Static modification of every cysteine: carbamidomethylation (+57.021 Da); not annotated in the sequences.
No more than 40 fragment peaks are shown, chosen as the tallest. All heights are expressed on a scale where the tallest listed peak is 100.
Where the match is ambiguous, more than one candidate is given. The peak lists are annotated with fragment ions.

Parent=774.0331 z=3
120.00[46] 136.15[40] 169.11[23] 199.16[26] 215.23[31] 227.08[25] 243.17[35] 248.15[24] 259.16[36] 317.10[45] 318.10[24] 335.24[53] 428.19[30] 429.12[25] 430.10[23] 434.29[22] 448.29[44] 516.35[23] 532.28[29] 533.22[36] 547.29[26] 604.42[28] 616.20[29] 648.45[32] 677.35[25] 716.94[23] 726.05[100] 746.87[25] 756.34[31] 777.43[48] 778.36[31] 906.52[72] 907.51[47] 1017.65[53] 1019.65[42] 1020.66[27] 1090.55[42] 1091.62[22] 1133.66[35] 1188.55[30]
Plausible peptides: none found

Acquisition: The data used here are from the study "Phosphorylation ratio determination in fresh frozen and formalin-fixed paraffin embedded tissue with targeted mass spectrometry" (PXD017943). Sampled organism(s): Homo sapiens. Instrument | Orbitrap Fusion Lumos. MS2 resolution: low (0.5 m/z tolerance).